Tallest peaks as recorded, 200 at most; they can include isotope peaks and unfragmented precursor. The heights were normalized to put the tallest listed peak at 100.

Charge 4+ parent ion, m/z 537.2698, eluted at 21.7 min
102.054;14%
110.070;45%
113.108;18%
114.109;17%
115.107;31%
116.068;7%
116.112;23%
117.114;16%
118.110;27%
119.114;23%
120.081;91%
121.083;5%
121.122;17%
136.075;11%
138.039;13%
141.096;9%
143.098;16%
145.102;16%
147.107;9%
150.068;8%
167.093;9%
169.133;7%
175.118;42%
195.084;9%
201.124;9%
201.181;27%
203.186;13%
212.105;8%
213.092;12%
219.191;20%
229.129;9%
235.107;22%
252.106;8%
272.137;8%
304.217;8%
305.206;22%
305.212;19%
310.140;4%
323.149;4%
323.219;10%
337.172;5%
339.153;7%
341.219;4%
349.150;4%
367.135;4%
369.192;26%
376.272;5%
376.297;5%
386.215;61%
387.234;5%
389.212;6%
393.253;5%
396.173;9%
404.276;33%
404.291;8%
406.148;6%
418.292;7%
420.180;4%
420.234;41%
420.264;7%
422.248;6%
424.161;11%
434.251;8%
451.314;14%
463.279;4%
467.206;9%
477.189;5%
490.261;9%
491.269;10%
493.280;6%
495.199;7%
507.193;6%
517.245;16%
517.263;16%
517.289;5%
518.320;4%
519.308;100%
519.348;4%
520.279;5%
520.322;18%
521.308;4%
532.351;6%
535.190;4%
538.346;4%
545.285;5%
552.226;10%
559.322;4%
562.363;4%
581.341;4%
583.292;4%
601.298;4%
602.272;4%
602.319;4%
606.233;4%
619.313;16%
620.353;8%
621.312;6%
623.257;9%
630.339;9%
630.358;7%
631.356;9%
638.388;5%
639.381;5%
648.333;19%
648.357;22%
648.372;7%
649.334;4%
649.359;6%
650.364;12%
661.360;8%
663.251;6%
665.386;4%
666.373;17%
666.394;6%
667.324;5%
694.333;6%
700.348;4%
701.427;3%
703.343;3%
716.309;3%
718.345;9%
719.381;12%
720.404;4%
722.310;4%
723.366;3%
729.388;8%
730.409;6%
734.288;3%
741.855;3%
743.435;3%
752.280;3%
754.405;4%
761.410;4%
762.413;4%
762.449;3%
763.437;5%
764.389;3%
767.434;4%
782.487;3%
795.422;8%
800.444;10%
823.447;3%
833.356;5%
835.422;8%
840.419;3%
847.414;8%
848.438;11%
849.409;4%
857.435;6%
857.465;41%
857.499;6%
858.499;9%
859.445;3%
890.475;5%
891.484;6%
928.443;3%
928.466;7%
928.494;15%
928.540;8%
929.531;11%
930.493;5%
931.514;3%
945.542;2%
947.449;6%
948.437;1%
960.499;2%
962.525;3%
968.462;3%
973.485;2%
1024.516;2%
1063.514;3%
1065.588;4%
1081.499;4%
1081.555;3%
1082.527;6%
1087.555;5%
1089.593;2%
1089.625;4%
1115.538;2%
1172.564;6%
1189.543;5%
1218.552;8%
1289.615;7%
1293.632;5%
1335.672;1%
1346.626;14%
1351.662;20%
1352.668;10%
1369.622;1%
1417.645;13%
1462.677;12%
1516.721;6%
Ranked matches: {"[iTRAQ8plex]-VDFEGN[Deamidated]GGHAGAVLMPNR": "90%"}
Monoisotopic mass: 2145.0580 Da
Precursor error: -3.7 ppm
Matched intensity: 39%
Bonds covered: 13 of 17
Precursor neutral mass: 2145.050 Da
Order not fixed by the main ion series: G5-G8, P16-N17
Peak identities:
102.054: imm E
110.070: imm H
113.108: reporter ion
114.109: reporter ion
115.107: reporter ion
116.112: reporter ion
117.114: reporter ion
118.110: reporter ion
119.114: reporter ion
121.122: reporter ion
175.118: y1
272.137: y2-NH3
305.212: cleaved tag
341.219: GAVL internal
367.135: N[Deamidated]GGH internal
369.192: y3-NH3
386.215: y3
404.276: b1
517.263: y4
519.308: b2
630.339: y5
638.388: a3
648.372: b3-H2O
666.373: b3
795.422: b4
800.444: y7
857.465: y8
928.494: y9
1063.514: b8-H2O
1081.499: b8
1218.552: b9
1289.615: b10
1346.626: b11
1351.662: y14
1352.668: y14 isotope
1417.645: b12
1462.677: y15-H2O
1516.721: b13

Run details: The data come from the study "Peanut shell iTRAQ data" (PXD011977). Sample organism: Arachis hypogaea. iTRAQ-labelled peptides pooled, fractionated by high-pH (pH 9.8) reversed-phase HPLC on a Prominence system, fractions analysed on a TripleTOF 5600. The sample: run type: fraction series; material: shell; extract: high-pH reversed-phase peptide fraction; itraq channels: mixed treatment conditions. The digest was prepared with trypsin. Instrument for these spectra: TripleTOF 5600.